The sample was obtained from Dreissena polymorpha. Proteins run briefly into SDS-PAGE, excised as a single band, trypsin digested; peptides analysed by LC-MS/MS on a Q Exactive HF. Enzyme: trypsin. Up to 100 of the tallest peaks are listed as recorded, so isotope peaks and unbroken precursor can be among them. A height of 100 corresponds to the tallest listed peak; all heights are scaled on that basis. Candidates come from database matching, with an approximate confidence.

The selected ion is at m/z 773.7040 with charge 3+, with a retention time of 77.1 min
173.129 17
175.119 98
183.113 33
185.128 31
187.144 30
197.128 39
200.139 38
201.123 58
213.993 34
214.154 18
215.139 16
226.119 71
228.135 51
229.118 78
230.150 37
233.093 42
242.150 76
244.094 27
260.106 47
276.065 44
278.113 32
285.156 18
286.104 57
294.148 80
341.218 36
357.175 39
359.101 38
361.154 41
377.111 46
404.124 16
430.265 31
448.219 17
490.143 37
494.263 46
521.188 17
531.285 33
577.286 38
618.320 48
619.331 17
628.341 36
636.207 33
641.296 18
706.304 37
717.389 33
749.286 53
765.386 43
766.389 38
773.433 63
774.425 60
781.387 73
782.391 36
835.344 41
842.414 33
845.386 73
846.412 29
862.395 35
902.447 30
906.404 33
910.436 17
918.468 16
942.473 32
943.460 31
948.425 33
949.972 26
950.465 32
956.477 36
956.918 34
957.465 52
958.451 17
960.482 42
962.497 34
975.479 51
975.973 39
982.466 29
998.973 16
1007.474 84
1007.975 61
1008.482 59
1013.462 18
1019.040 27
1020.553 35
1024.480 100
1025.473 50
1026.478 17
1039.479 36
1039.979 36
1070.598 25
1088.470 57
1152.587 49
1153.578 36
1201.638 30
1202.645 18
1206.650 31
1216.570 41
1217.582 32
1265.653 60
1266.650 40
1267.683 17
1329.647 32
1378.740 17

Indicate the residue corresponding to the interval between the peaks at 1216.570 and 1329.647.
Measured gap 113.077 versus residue mass 113.084: a match to leucine or isoleucine (L/I).

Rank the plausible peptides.
  GAIDC(+57.02)TMQILKNEGFM(+15.99)SLM(+15.99)K | 99%

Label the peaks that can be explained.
{"294.15": "y2", "494.26": "y4", "641.30": "y5", "845.39": "y7", "1088.47": "y9", "1216.57": "y10", "1329.65": "y11", "1039.48": "y17++", "242.15": "b3", "357.18": "b4", "749.29": "b7", "956.92": "b17++", "1013.46": "b18++", "230.15": "y2-CH4SO", "430.27": "y4-CH4SO", "781.39": "y7-CH4SO", "1265.65": "y11-CH4SO", "1378.74": "y12-CH4SO", "842.41": "y14-H2O++", "1007.47": "y17-CH4SO++", "948.43": "b17-NH3++", "214.15": "a3", "782.39": "y7-CH4SO iso1", "1007.98": "y17-CH4SO++ iso1", "1008.48": "y17-CH4SO++ iso2", "1039.98": "y17++ iso1", "1217.58": "y10 iso1", "1266.65": "y11-CH4SO iso1"}